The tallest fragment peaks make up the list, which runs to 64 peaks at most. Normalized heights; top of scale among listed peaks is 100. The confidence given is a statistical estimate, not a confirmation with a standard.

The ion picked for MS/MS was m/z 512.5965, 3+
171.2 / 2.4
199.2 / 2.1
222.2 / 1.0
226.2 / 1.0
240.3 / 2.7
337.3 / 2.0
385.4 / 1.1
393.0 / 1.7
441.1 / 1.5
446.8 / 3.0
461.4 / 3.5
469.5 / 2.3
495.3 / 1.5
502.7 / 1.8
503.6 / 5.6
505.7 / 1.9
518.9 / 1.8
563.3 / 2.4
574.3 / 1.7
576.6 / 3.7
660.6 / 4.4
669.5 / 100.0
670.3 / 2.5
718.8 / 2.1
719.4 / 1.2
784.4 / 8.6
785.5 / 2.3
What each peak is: 469.5 y8(2+), 576.6 y10(2+), 669.5 y11(2+), 446.8 y11(3+), 718.8 y12(2+), 199.2 b2, 461.4 b8(2+), 171.2 a2
Peptide call: VVWDVGHQAYPHK - secure, 99%
PTMs: none
Chemical formula: C72H102N20O18
Calculated mass: 1534.7681 Da
Mass error: -0.3 ppm
Matched intensity: 72%
Bonds covered: 5 of 12
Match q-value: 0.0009
Measured neutral mass: 1534.768 Da

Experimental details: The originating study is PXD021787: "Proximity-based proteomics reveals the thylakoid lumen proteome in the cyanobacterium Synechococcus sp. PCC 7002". The study's record names Synechococcus sp. and Picosynechococcus sp. PCC 7002. Sample conditions: strain: PCC 7002; material: cells; medium: A+ medium, 37 °C, continuous light; treatment: biotin-phenol 2.5 mM 30 min then H2O2 10 mM 1 min (APEX2 labelling); extract: streptavidin enrichment of biotinylated proteins, on-bead trypsin digest. Proteins were subjected to digestion with trypsin. The mass spectrometer was Q Exactive HF-X. Low-resolution MS/MS; allow 0.5 m/z on fragment masses.